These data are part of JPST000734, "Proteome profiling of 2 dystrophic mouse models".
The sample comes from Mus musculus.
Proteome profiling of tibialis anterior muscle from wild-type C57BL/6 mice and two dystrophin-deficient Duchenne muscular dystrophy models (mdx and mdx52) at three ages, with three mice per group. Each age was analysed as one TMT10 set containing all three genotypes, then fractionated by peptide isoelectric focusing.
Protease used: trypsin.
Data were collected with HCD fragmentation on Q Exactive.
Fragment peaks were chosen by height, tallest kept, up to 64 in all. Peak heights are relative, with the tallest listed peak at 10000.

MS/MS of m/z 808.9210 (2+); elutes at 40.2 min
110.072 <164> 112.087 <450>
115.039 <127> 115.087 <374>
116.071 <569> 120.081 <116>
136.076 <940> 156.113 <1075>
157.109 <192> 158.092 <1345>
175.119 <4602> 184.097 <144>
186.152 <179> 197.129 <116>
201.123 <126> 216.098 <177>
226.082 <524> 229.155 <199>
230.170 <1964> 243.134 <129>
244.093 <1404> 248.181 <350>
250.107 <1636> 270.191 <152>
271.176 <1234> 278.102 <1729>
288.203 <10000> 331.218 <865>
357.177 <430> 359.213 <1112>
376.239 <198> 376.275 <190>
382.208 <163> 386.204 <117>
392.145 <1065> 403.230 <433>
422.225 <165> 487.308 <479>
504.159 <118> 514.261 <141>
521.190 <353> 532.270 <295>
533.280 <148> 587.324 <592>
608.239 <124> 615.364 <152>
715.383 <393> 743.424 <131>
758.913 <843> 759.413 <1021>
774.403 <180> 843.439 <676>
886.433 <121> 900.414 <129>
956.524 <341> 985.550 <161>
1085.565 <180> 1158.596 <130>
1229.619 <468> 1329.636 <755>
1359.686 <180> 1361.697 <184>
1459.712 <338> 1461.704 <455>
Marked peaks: 175.119: y1 +R, 288.203: y2 +L, 403.230: y3 +D, 532.270: y4 +E, 774.403: y6 +LE, 359.213: b1 +[+229.1629]-E, 587.324: b2 +K[+100.0160], 715.383: b3 +Q, 843.439: b4 +Q, 956.524: b5 +L, 1085.565: b6 +E, 1329.636: b8 +ED, 157.109: y1-H2O, 158.092: y1-NH3, 270.191: y2-H2O, 271.176: y2-NH3, 386.204: y3-NH3, 514.261: y4-H2O, 331.218: a1, 243.134: LE internal, 357.177: K[+100.0160]Q internal, 112.087: R-NH3 immonium, 230.170: tag ion
Potential peptides:
1. [+229.1629]-EK[+100.0160]QQLEEDLR, probable, 90%
Chemical formula: C65[13C]4H114N17[15N]O26 | Residues the ladder does not order: none